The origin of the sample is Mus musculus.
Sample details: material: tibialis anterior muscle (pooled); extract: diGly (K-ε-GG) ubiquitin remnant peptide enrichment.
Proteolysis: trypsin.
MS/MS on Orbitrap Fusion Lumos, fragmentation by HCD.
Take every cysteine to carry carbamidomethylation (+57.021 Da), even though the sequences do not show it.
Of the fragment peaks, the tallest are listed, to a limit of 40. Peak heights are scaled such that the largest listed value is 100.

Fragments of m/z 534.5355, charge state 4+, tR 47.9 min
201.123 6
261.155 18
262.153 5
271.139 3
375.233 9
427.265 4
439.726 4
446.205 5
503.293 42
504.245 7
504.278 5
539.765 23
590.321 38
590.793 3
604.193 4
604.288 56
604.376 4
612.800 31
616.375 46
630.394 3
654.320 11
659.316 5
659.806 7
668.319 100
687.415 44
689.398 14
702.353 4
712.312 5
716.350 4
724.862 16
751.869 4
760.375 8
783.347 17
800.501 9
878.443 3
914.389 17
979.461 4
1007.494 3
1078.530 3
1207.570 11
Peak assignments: y3 +GGK = 261.155; y4 +K[+114.0429] = 503.293; y5 +L = 616.375; y6 +A = 687.415; y7 +L = 800.501; b7 = 878.443; b7^2+ = 439.726; b8 +E = 1007.494; b8^2+ = 504.245; b9 +A = 1078.530; b9^2+ = 539.765; b10 +E = 1207.570; b10^2+ = 604.288; b11^2+ +Q = 668.319; b12^2+ +L = 724.862; b13^2+ +A = 760.375; b11-H2O^2+ = 659.316; b11-NH3^2+ = 659.806; b12-NH3^2+ = 716.350; b13-NH3^2+ = 751.869; a2 = 201.123; internal-ALK[+114.0429] = 427.265
Sequence: DLQHRLDEAEQLALK[+114.0429]GGK (tentative); alternatively DLQHRLDEAEQIALK[+114.0429]GGK (tentative)
These differ only by I and L, which have the same mass.
Precursor neutral mass: 2134.113 Da